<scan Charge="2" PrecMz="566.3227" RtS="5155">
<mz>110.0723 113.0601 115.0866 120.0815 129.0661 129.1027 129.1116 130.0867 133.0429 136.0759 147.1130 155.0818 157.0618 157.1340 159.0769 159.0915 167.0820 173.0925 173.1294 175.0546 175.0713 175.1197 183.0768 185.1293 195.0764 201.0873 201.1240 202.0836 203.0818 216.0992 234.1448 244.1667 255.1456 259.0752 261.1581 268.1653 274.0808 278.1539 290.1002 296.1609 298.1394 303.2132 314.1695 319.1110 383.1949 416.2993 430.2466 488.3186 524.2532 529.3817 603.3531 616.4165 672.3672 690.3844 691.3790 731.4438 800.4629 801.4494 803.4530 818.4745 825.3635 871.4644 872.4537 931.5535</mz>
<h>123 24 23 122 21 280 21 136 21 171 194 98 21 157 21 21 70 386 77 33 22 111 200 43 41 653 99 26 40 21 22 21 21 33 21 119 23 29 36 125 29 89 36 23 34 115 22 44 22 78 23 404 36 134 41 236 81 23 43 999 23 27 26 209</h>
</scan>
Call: EAISDSLLRK (almost certain, 99%)
Mods: none
Monoisotopic mass: 1130.6295 Da
Precursor error: +1.2 ppm
Cleavages seen: 8 of 9
Observed mass: 1130.631 Da
Explained peaks: 147.1130 (y1), 303.2132 (y2), 416.2993 (y3), 529.3817 (y4), 616.4165 (y5), 731.4438 (y6), 818.4745 (y7), 931.5535 (y8), 201.0873 (b2), 314.1695 (b3), 129.1027 (y1-H2O), 130.0867 (y1-NH3), 800.4629 (y7-H2O), 801.4494 (y7-NH3), 183.0768 (b2-H2O), 296.1609 (b3-H2O), 383.1949 (b4-H2O), 173.0925 (a2), 157.1340 (internal-AI-CO), 173.1294 (internal-IS-CO), 185.1293 (internal-AI), 201.1240 (internal-IS), 290.1002 (internal-SDS)

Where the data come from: The sample material stems from Homo sapiens. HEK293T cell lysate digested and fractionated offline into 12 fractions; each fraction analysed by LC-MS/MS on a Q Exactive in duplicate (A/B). Conditions of this sample: strain: HEK293T; material: cells; method: Q Exactive, data-dependent MS/MS. Digestion was done with trypsin. Dissociation method: HCD.